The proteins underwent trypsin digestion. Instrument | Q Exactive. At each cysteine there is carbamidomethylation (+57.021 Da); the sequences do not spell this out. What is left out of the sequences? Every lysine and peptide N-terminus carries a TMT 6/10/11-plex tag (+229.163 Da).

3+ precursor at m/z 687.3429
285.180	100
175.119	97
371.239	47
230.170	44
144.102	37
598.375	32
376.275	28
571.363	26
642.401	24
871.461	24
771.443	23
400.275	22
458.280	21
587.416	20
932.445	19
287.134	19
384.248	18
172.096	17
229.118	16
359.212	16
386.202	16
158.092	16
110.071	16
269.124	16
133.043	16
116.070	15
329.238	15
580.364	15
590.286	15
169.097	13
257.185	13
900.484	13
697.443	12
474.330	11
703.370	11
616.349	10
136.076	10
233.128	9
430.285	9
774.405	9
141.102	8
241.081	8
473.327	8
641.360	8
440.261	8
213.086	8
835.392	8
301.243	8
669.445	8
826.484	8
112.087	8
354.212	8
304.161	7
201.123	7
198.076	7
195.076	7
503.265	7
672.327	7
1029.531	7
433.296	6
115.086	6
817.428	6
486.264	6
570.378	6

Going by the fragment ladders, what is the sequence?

The 3+ precursor at m/z 687.3429 corresponds to a neutral mass of 2059.007 Da.

From the C-terminus, the y series, with water plus one proton (19.018) as its origin:
y1 175.119: +156.101 = R
y2 304.161: +129.042 = E
y(n) 590.286: +286.125 = an unread stretch
y(n) 703.370: +113.084 = L/I
y(n) 774.405: +71.035 = A
y(n) 871.461: +97.056 = P
Step from the final y ion to the whole peptide (MH+): 1188.55 = an unread stretch

Start at 1.007 (a proton) and follow the b series from the N-terminus:
b1 359.212: +358.205 = E with the terminal +229.16
b2 458.280: +99.068 = V
b3 571.363: +113.083 = L/I
b4 642.401: +71.038 = A
b5 771.443: +129.042 = E
b6 900.484: +129.041 = E
b7 1029.531: +129.047 = E

b 1029.531 plus y 871.461 differs from the neutral mass plus two protons by 160.03 = C(+57.02)

Partial sequence: EVLAEEECPAL{286.125}ER. Read L as L or I.

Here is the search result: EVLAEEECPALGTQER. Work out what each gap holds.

Gap 286.125 -> GTQ (286.128)
Peptide mass: 2059.009 Da (calculated).

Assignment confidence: 0.99
Assigned peaks:
175.119 → y1
304.161 → y2
590.286 → y5
703.370 → y6
774.405 → y7
871.461 → y8
359.212 → b1
458.280 → b2
571.363 → b3
642.401 → b4
771.443 → b5
900.484 → b6
1029.531 → b7
158.092 → y1-NH3
287.134 → y2-NH3
430.285 → a2
112.087 → Imm-R-NH3
133.043 → Imm-C(cam)
230.170 → cleaved tag